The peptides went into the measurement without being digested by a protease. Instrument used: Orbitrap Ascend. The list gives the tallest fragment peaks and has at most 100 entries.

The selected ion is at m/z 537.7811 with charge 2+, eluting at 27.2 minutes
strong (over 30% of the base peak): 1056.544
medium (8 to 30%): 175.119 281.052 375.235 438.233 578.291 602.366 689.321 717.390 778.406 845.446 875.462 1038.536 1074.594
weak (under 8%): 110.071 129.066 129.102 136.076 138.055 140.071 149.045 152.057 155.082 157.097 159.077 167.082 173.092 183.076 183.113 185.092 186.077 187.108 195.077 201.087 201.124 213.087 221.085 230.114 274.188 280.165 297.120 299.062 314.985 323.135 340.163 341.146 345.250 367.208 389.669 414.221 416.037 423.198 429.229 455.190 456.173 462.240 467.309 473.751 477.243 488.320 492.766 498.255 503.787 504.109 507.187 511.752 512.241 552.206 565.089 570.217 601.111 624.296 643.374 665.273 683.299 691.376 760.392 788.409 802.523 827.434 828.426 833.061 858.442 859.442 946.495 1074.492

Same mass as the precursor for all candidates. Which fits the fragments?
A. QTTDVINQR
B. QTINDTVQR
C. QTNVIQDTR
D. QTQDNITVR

QTQDNITVR, labeled D.

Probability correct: 99%
What each peak is:
y1 175.119
b2-NH3 213.087
b2 230.114
y2 274.188
b3-H2O 340.163
b3-NH3 341.146
y3 375.235
y7-H2O++ 414.221
b4-H2O 455.190
b4-NH3 456.173
y8++ 473.751
y4 488.320
b5-NH3 570.217
y5 602.366
b6-NH3 683.299
y6 717.390
y7-H2O 827.434
y7-NH3 828.426
y7 845.446
y8 946.495
Another precursor seems to contribute: EAPSITNTSR (2+), giving b2 201.087, y4 477.243, b5 498.255, y5 578.291, y6 691.376, y7 778.406, y8 875.462